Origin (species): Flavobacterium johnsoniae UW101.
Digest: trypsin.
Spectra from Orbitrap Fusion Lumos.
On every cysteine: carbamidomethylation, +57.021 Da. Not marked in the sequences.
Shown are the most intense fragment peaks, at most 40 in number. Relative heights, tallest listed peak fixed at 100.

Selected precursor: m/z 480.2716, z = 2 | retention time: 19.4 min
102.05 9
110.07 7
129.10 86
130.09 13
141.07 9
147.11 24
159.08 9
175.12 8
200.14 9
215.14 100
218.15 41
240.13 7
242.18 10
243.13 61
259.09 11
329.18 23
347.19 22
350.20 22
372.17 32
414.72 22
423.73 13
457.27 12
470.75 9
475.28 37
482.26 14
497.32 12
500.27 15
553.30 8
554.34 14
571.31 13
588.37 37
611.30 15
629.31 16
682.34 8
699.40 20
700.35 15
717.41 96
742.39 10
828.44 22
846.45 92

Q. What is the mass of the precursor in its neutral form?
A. 958.529 Da [(m/z − 1.00728) × 2].

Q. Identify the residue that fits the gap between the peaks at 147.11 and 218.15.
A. Spacing 71.04 -> alanine (A), residue mass 71.04.

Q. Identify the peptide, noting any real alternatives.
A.
#1 IEEIKEAK (confidence 0.99)

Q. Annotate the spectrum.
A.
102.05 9 imm. E
110.07 7 ?
129.10 86 y(1)-H2O
130.09 13 y(1)-NH3
141.07 9 ?
147.11 24 y(1)
159.08 9 ?
175.12 8 ?
200.14 9 y(2)-H2O
215.14 100 a(2)
218.15 41 y(2)
240.13 7 ?
242.18 10 internal-IK
243.13 61 b(2)
259.09 11 internal-EE
329.18 23 y(3)-H2O
347.19 22 y(3)
350.20 22 y(6)-H2O++
372.17 32 b(3)
414.72 22 y(7)-H2O++
423.73 13 y(7)++
457.27 12 y(4)-H2O
470.75 9 ?
475.28 37 y(4)
482.26 14 ?
497.32 12 ?
500.27 15 internal-EEIK
553.30 8 ?
554.34 14 ?
571.31 13 ?
588.37 37 y(5)
611.30 15 ?
629.31 16 ?
682.34 8 ?
699.40 20 y(6)-H2O
700.35 15 ?
717.41 96 y(6)
742.39 10 b(6)
828.44 22 y(7)-H2O
846.45 92 y(7)